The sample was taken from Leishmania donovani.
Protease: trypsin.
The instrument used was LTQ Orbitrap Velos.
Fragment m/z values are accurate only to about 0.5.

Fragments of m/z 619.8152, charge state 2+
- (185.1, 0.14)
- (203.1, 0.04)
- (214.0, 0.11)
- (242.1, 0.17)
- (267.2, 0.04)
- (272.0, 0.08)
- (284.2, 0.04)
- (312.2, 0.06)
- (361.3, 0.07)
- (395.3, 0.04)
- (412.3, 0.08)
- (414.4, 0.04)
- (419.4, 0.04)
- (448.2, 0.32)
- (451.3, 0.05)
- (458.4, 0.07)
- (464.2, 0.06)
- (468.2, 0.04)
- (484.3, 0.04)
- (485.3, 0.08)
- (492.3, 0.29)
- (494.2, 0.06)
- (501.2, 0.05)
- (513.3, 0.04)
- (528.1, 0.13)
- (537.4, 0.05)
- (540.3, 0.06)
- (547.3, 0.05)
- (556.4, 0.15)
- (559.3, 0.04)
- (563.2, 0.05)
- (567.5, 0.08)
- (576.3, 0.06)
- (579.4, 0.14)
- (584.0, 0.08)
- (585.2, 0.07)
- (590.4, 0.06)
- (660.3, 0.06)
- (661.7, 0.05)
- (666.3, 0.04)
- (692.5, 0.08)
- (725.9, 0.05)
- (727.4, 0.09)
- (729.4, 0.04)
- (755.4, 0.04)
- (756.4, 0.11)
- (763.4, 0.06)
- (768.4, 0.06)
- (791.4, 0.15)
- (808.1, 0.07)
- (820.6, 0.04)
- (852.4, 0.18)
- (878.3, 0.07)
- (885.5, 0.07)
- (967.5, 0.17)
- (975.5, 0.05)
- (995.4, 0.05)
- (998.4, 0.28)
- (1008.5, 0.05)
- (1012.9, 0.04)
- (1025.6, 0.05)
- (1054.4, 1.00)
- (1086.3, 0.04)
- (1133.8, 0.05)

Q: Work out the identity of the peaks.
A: 185.1 is b_2, 272.0 is b_3, 361.3 is y_3, 448.2 is y_4, 484.3 is y_8^2, 528.1 is y_9^2, 547.3 is b_5, 579.4 is y_5, 660.3 is b_6, 692.5 is y_6, 763.4 is a_7, 791.4 is b_7, 852.4 is y_7, 878.3 is b_8, 967.5 is y_8, 1054.4 is y_9

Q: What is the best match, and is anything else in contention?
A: AISDC[Carbamidomethyl]LMSTLK (0.99)

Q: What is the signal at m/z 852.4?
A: At m/z 852.4 the ion is y_7, which denotes the last 7 residues (CLMSTLK), charge 1+.

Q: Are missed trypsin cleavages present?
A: Zero missed sites.

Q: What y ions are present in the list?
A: y3, y4, y5, y6, y7, y8 and y9.

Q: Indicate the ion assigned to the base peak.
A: The annotation at m/z 1054.4 is y_9, which stands for the last 9 residues (SDCLMSTLK), charge 1+.